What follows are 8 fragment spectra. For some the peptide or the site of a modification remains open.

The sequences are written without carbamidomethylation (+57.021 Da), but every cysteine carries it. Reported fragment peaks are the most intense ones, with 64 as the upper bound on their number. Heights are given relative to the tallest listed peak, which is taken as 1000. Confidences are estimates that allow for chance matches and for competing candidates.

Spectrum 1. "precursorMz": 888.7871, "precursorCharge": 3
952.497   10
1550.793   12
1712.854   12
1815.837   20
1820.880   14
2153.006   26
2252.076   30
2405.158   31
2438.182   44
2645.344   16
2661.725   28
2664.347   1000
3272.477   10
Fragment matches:
m/z 952.497: y8
m/z 1815.837: y17
m/z 2153.006: y20
m/z 2252.076: y21
m/z 2438.182: y23
m/z 1712.854: b17
m/z 2405.158: b23
m/z 2664.347: parent
Peptide call: LISVVSHIGSTSSSGHYISDVYDIK (highly likely, 90%)
Calculated monoisotopic mass: 2663.3443 Da; Intensity explained: 94%; Measured neutral mass: 2663.339 Da

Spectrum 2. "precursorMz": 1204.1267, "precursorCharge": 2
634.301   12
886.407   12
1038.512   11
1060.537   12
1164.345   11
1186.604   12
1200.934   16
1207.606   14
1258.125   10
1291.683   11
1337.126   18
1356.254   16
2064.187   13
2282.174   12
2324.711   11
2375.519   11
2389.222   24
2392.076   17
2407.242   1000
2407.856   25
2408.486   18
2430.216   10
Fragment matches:
m/z 634.301: b5
m/z 2407.242: parent
Peptide call: YGLYHSLLEWFHPLYLLDK (about even, 60%)
Measured neutral mass: 2406.239 Da

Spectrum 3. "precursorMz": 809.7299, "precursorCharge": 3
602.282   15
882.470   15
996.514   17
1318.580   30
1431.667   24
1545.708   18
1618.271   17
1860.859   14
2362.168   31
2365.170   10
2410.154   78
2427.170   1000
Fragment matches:
m/z 882.470: y8
m/z 996.514: y9
m/z 1860.859: y17
m/z 602.282: b11++
m/z 1318.580: b12
m/z 1431.667: b13
m/z 1545.708: b14
m/z 2427.170: parent
Peptide call: (-17.03)-QLTLQHHM(+15.99)GSADLNATFYGPVK (about even, 60%)
Measured neutral mass: 2426.168 Da

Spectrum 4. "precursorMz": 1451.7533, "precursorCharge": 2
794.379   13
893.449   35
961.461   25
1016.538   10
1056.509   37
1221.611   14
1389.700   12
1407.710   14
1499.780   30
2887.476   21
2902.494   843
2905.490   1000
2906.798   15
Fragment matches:
m/z 794.379: b7
m/z 893.449: b8
m/z 1056.509: b9
m/z 1407.710: y24-NH3++
m/z 2902.494: parent
Peptide call: AHQNTLEVYPPFLFFLTVGGVYHPR (about even, 60%)
Measured neutral mass: 2901.492 Da

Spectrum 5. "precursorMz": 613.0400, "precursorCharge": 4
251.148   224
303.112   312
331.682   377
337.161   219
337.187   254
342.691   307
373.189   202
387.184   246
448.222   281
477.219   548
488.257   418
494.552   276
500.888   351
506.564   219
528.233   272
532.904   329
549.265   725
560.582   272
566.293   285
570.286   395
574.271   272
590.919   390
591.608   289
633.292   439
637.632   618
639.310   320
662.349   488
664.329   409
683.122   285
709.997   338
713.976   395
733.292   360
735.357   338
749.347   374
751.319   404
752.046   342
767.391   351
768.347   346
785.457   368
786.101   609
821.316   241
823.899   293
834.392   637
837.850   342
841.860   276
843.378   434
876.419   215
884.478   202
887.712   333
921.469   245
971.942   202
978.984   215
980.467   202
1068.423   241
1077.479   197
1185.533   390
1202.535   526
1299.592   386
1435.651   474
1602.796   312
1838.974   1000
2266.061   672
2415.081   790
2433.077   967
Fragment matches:
m/z 448.222: y3
m/z 549.265: y4
m/z 662.349: y5
m/z 331.682: y5++
m/z 834.392: y7
m/z 1185.533: y10
m/z 1299.592: y11
m/z 768.347: b19+++
Peptide call: WQAHLEFTHNHDVGDLTWDK (highly likely, 90%)
Calculated monoisotopic mass: 2448.1247 Da; Intensity explained: 15%; Measured neutral mass: 2448.131 Da

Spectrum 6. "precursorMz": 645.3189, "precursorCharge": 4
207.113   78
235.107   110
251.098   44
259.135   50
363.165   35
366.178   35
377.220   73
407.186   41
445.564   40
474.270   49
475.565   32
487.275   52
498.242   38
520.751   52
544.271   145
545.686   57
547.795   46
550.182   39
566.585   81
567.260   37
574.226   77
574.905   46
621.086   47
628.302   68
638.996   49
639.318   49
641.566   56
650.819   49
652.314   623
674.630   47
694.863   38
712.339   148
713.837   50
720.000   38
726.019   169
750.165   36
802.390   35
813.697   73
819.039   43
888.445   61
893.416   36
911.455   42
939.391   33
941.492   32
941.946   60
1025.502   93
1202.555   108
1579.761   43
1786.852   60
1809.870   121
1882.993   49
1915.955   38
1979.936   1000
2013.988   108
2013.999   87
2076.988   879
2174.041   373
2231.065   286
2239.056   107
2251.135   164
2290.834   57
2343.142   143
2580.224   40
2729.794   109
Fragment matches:
m/z 498.242: y4
m/z 652.314: y6
m/z 888.445: y8
m/z 1025.502: y9
m/z 712.339: y13++
m/z 893.416: y16++
m/z 941.946: y17++
m/z 628.302: y17+++
m/z 1979.936: y18
m/z 2076.988: y19
m/z 2174.041: y20
m/z 2231.065: y21
m/z 235.107: b2
m/z 694.863: b14-H2O++
m/z 1809.870: b17-H2O
m/z 207.113: a2
Peptide call: AYLGPPPPPHQGPPM(+15.99)HHVPGHEGR (almost certain, 99%)
Calculated monoisotopic mass: 2577.2448 Da; Intensity explained: 57%; Measured neutral mass: 2577.246 Da

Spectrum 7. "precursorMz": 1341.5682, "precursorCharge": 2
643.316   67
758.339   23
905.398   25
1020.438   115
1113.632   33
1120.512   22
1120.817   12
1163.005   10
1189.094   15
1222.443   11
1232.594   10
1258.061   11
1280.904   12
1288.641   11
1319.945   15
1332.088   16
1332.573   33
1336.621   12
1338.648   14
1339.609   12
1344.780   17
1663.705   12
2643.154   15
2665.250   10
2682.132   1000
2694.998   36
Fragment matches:
m/z 643.316: y5
m/z 758.339: y6
m/z 905.398: y7
m/z 1020.438: y8
m/z 1232.594: y10
m/z 1163.005: y19++
m/z 1222.443: b10
m/z 1332.573: parent-H2O++
m/z 2682.132: parent
Peptide call: EVEETDEM(+15.99)DQVELVDFDPNQER (highly likely, 90%)
Calculated monoisotopic mass: 2681.1287 Da; Intensity explained: 83%; Measured neutral mass: 2681.122 Da

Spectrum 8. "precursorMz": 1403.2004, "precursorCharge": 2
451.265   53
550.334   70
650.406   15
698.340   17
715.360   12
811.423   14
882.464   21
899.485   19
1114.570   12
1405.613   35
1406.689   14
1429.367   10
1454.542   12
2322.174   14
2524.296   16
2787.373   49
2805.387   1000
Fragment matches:
m/z 451.265: y3
m/z 550.334: y4
m/z 715.360: b7
m/z 899.485: b9
m/z 698.340: b7-NH3
m/z 811.423: b8-NH3
m/z 882.464: b9-NH3
m/z 2805.387: parent
Peptide call: QTSVADLLASFNDQSTSDYLVVYLR (about even, 60%)
Measured neutral mass: 2804.386 Da

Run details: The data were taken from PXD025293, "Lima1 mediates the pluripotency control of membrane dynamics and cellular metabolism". Material from Mus musculus was analysed. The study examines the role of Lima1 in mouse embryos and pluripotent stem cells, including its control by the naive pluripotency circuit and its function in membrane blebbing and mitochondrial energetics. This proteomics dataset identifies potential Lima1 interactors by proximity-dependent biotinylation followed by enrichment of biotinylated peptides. Proteins were digested with trypsin. What were the spectra measured on? timsTOF Pro. Charge deconvolution was applied to those fragments whose charge was readable.